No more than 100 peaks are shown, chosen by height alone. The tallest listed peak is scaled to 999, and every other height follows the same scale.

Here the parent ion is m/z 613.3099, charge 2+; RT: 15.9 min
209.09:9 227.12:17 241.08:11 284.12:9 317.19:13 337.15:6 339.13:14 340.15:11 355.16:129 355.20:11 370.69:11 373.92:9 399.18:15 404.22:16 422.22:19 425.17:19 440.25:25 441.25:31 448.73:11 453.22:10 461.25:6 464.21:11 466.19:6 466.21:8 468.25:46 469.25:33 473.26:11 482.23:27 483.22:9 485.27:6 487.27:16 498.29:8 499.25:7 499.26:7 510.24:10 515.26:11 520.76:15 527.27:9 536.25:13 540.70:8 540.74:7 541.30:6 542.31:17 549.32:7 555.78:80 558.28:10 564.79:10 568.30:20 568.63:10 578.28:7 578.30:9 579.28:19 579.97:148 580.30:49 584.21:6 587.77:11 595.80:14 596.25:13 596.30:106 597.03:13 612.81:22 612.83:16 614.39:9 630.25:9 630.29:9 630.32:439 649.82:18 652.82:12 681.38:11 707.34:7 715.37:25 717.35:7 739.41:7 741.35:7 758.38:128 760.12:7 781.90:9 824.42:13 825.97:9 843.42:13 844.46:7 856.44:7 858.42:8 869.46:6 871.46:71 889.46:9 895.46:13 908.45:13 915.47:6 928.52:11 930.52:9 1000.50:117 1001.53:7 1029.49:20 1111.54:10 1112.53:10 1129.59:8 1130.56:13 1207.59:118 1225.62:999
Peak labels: [(317.19, "y3"), (404.22, "y4"), (630.32, "y6"), (758.38, "y7"), (871.46, "y8"), (1000.50, "y9"), (564.79, "y10(2+)"), (355.16, "b3"), (468.25, "b4"), (596.30, "b5"), (515.26, "y5-H2O"), (741.35, "y7-NH3"), (370.69, "y7-H2O(2+)"), (1111.54, "y10-NH3"), (555.78, "y10-H2O(2+)"), (209.09, "b2-NH3"), (337.15, "b3-H2O"), (578.30, "b5-H2O"), (579.28, "b5-NH3"), (440.25, "a4"), (568.30, "a5"), (1225.62, "p"), (499.25, "QELQ internal")]
Top candidate: PQELQPESAAR
Probability: 99%
Monoisotopic mass: 1224.6099 Da; Organism: Caulobacter vibrioides

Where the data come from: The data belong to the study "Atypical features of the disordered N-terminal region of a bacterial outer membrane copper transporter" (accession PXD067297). Sample organism: Caulobacter vibrioides NA1000. Digestion protease: trypsin. Analysis was carried out on timsTOF Pro.